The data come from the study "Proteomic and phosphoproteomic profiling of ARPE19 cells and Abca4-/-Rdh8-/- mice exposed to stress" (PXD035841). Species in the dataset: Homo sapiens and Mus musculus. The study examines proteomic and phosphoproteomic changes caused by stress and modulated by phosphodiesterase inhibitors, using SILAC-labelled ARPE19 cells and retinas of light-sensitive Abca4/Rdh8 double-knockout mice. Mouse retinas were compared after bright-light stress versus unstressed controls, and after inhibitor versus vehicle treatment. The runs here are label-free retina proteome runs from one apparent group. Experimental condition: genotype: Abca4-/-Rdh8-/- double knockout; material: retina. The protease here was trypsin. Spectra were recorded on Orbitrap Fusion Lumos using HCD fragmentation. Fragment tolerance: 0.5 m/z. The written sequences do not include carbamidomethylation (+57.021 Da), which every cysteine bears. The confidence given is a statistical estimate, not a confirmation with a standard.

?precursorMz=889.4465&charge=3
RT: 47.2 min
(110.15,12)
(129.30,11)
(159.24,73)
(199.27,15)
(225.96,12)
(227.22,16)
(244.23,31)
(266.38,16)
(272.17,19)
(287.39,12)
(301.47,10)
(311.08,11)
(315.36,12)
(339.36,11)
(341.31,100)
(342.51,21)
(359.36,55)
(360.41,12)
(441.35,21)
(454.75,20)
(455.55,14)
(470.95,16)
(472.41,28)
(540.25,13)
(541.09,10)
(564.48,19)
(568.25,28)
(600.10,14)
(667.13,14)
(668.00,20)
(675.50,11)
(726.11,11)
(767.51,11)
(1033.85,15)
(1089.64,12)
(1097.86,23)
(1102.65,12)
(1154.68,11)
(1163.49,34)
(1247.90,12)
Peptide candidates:
- TAWLQGGLAHKPAPEEAPPDEEPPK via the M+1 peak (toss-up)
- TAWLQ(deam)GGLAHKPAPEEAPPDEEPPK (long shot)
The 1 Da shift has two readings: isotope or deamidation.
Marked peaks, taking the likeliest candidate:
(110.15,12) <immonium H>
(129.30,11) <y1-18>
(159.24,73) <immonium W>
(199.27,15) <?>
(225.96,12) <?>
(227.22,16) <y2-17>
(244.23,31) <y2>
(266.38,16) <?>
(272.17,19) <?>
(287.39,12) <?>
(301.47,10) <?>
(311.08,11) <?>
(315.36,12) <?>
(339.36,11) <?>
(341.31,100) <y3>
(342.51,21) <?>
(359.36,55) <b3>
(360.41,12) <b3 iso1>
(441.35,21) <?>
(454.75,20) <y8^2+>
(455.55,14) <?>
(470.95,16) <?>
(472.41,28) <b4>
(540.25,13) <?>
(541.09,10) <?>
(564.48,19) <?>
(568.25,28) <?>
(600.10,14) <?>
(667.13,14) <?>
(668.00,20) <y12^2+>
(675.50,11) <?>
(726.11,11) <?>
(767.51,11) <?>
(1033.85,15) <y20^2+>
(1089.64,12) <?>
(1097.86,23) <y21^2+>
(1102.65,12) <?>
(1154.68,11) <?>
(1163.49,34) <b22^2+ or b11>
(1247.90,12) <?>